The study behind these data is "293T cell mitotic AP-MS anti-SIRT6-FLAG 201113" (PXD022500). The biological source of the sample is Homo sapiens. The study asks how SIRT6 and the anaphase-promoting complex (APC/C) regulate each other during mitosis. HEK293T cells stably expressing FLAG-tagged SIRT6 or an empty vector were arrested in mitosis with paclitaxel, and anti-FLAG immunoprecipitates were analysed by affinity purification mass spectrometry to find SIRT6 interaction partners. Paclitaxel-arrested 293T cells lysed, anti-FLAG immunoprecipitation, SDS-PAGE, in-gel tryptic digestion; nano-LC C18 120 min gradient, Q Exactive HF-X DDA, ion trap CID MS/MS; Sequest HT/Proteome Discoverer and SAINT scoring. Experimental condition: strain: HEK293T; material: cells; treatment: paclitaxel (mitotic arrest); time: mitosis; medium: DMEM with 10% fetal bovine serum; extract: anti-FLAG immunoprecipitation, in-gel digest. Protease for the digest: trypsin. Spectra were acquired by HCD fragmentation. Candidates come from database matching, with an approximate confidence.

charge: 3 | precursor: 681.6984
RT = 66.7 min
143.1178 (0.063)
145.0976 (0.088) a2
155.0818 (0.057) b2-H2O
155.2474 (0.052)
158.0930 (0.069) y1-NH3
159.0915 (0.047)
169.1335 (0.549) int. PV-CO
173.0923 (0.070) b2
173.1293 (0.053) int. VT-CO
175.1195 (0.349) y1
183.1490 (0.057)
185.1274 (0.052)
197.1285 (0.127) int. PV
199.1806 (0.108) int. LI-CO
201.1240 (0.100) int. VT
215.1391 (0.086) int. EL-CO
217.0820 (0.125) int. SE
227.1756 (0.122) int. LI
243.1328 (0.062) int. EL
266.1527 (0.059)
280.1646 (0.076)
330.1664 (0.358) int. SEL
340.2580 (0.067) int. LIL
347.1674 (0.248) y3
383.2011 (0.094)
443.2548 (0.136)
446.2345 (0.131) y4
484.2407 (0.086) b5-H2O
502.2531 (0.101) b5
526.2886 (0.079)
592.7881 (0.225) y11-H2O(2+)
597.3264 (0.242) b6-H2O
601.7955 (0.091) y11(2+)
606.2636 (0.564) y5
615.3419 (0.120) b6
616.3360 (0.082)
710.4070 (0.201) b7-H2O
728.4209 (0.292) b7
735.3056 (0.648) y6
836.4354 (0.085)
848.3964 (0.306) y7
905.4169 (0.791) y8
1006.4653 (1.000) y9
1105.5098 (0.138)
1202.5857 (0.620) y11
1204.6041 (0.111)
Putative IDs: {"ATSELILLPVTGLEC(+57.02)VGDR": "99%"}
Mods: carbamidomethylation on C15
Molecular formula: C88H151N23O30S
Taxon: Homo sapiens
Residues the ladder does not order: A1-T2, S3-L5, P9-V10, G17-D18